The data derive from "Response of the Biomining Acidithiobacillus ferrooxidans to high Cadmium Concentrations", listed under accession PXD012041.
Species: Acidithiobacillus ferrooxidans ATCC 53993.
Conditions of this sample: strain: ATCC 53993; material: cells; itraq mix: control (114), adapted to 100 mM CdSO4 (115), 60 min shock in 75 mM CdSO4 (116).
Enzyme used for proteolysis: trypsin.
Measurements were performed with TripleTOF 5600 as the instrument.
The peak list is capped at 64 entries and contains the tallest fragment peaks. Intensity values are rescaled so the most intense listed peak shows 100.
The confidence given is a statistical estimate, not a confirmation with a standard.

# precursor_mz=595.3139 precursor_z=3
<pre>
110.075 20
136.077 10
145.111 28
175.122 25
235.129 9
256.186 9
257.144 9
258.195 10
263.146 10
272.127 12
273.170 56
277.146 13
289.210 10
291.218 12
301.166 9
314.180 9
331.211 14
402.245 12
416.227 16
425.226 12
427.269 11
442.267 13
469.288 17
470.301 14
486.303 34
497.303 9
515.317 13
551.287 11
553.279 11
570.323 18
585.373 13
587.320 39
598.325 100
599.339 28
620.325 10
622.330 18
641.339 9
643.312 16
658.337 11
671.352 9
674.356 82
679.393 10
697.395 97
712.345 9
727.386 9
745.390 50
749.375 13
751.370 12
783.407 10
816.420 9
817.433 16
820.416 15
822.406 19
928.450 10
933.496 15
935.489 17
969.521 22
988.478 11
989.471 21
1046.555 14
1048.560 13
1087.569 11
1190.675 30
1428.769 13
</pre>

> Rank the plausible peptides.
[iTRAQ4plex]-QPVEVVGDAASGAQGVR (confidence 98%)

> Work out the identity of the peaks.
175.122	y1
257.144	y5-NH3++
273.170	b1
314.180	y3-NH3
331.211	y3
469.288	b3
587.320	y6
598.325	b4
658.337	y14++
674.356	y7
679.393	b5-H2O
697.395	b5
727.386	y8-H2O
745.390	y8
816.420	y9
988.478	y11
1087.569	y12

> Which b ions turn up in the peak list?
b1, b3, b4 and b5.

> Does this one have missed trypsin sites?
No, none.

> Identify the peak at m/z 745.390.
The signal at m/z 745.390 corresponds to y8, namely the last 8 residues (ASGAQGVR), charge 1+.

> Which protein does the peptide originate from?
Glutamate synthase [NADPH] small chain (DN052_04000, A0A2W1KIE9), residues 344 to 360.